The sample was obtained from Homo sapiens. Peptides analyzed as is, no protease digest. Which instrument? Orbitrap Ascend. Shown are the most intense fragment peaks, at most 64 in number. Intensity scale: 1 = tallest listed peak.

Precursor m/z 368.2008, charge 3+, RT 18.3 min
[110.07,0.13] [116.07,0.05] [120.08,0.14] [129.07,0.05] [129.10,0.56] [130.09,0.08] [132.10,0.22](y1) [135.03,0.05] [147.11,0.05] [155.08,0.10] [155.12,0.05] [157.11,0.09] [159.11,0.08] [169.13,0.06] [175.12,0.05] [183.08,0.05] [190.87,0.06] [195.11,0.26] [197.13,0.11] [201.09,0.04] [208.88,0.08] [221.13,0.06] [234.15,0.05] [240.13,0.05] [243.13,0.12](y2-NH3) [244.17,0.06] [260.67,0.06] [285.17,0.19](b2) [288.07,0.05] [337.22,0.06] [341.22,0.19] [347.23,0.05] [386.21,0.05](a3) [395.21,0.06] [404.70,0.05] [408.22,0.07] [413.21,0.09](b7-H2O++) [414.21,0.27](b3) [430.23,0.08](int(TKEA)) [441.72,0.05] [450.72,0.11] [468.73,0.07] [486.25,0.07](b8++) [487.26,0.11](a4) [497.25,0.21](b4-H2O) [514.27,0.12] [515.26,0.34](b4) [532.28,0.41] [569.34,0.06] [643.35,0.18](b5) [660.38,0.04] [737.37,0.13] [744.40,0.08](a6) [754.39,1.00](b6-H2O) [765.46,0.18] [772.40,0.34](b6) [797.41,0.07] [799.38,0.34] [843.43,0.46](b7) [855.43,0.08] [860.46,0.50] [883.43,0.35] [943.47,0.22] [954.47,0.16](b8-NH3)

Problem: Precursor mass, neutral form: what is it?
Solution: 1101.581 Da; that is (m/z − 1.00728) times 3.

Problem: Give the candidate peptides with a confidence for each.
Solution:
1. RQETKEAQL, very high

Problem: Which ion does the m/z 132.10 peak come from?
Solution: For m/z 132.10, the assignment is y1: the last residue (L), charge 1+.

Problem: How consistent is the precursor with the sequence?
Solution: The expected m/z is 368.1999, making the error +2.5 ppm.